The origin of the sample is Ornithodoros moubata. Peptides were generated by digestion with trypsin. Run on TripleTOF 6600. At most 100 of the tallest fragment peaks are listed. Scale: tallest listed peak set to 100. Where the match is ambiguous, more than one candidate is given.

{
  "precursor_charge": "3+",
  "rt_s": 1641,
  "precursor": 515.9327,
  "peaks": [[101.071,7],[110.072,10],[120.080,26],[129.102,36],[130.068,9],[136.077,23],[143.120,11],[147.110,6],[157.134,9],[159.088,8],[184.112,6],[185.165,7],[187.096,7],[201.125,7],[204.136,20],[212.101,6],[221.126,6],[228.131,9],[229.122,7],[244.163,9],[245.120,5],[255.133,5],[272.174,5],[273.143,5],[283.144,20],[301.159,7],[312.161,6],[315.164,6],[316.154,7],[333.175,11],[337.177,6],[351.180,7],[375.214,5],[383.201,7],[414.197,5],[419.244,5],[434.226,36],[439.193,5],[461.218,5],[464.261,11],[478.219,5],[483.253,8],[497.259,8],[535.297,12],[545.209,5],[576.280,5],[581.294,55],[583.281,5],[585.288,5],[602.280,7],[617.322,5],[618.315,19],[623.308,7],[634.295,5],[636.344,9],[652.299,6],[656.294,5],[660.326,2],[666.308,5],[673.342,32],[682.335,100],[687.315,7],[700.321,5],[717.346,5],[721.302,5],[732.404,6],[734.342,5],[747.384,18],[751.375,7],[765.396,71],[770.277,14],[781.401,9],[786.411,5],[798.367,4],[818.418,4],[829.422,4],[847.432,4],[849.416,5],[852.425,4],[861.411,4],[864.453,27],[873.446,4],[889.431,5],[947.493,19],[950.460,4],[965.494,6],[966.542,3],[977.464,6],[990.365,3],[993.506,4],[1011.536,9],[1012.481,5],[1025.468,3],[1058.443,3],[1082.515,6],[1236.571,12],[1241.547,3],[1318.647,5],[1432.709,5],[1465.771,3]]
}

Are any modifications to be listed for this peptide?
Modifications to report: none.

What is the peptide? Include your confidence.
- LNVHATEVTFTEGK: 99%

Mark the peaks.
[(147.11, "y1 +K"), (204.14, "y2 +G"), (333.18, "y3 +E"), (434.23, "y4 +T"), (581.29, "y5 +F"), (682.34, "y6 +T"), (781.40, "y7 +V"), (1011.54, "y9 +TE"), (1082.52, "y10 +A"), (1318.65, "y12 +VH"), (1432.71, "y13 +N"), (228.13, "b2 +LN"), (464.26, "b4 +VH"), (535.30, "b5 +A"), (636.34, "b6 +T"), (765.40, "b7 +E"), (383.20, "b7^2+"), (864.45, "b8 +V"), (965.49, "b9 +T"), (483.25, "b9^2+"), (700.32, "b13^2+"), (129.10, "y1-H2O"), (315.16, "y3-H2O"), (316.15, "y3-NH3"), (993.51, "y9-H2O"), (497.26, "y9-H2O^2+"), (618.32, "b6-H2O"), (747.38, "b7-H2O"), (847.43, "b8-NH3"), (947.49, "b9-H2O"), (201.13, "int. VT"), (229.12, "int. EV"), (351.18, "int. NVH"), (439.19, "int. HATE"), (110.07, "Imm-H"), (120.08, "Imm-F")]

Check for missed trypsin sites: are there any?
The peptide contains none.

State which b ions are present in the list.
b2, b4, b5, b6, b7, b8, b9 and b13.

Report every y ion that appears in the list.
y1, y2, y3, y4, y5, y6, y7, y9, y10, y12 and y13.